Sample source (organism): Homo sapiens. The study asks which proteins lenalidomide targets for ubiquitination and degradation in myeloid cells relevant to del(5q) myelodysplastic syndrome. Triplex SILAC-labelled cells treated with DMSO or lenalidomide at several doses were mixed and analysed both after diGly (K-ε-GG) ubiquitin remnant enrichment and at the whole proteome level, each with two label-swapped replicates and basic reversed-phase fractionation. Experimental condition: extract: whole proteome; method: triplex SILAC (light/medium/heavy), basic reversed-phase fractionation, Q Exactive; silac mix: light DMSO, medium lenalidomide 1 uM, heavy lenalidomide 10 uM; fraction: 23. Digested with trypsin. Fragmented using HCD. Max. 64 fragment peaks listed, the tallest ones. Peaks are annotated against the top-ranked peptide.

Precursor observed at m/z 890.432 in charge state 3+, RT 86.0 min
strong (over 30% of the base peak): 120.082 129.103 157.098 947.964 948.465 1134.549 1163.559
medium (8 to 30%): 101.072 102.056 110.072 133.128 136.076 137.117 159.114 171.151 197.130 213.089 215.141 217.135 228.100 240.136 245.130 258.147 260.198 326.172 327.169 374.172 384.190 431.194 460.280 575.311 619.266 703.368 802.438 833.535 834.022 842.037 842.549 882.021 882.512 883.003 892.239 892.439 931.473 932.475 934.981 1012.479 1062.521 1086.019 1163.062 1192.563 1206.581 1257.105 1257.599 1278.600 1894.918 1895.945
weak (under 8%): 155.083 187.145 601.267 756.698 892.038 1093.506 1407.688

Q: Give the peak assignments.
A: 101.072 is imm(Q) | 102.056 is imm(E) | 120.082 is imm(F) | 129.103 is a1 | 136.076 is imm(Y) | 155.083 is int(GP) | 157.098 is b1 | 213.089 is int(PD) | 217.135 is int(PF-28) | 240.136 is b2-18 | 245.130 is int(PF) | 258.147 is b2 | 260.198 is y2 | 326.172 is int(PDL) | 327.169 is b3-18 | 374.172 is int(PFE) | 384.190 is b4-18 | 431.194 is int(GPFE) | 460.280 is y4 | 575.311 is y5 | 703.368 is y6 | 802.438 is y7 | 931.473 is y8 | 947.964 is y16^2 | 948.465 is y16^2 13C | 1012.479 is y17^2 | 1062.521 is y9 | 1086.019 is y18^2 | 1134.549 is y19^2 | 1163.062 is y20^2 | 1163.559 is y20^2 13C | 1206.581 is y21^2 | 1257.105 is y22^2 | 1257.599 is y22^2 13C | 1278.600 is y11 | 1894.918 is y16

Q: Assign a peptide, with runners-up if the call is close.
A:
  [Carbamyl]-ITSGPFEPDLYKSEMEVQDAELK - very strong

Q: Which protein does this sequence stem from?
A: Proliferation-associated protein 2G4 (PA2G4, Q9UQ80), residues 333 to 355.